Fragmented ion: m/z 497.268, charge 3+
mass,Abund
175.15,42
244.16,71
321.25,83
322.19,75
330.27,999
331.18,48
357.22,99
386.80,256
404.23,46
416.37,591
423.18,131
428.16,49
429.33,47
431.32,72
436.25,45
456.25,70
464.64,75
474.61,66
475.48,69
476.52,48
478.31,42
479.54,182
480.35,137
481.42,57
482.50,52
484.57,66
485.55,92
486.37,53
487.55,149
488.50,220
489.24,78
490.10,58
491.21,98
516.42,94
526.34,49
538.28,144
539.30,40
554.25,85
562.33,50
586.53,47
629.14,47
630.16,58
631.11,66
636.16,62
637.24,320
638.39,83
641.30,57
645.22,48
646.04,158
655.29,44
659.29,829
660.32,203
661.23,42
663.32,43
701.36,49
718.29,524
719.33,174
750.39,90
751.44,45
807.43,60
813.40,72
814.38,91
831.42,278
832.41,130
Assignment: TENLFILPASQTR (0.99)
Modifications: none; Elemental formula: C66H108N18O21; Calculated mass: 1488.7936 Da; Matched intensity: 52%; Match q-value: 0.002
Ion assignments: y1+ at 175.15 | y6-H2O++ at 321.25 | y6++ at 330.27 | y7++ at 386.80 | y3+ at 404.23 | b7++ at 416.37 | y4+ at 491.21 | y5+ at 562.33 | y6+ at 659.29 | y6+ isotope at 660.32 | b6+ at 718.29 | b6+ isotope at 719.33 | b7+ at 831.42 | b7+ isotope at 832.41

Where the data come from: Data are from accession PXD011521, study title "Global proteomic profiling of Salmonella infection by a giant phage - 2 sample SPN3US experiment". Digested with trypsin. Data acquired on LTQ Orbitrap Velos. The fragment scans are low resolution (about ±0.5 m/z).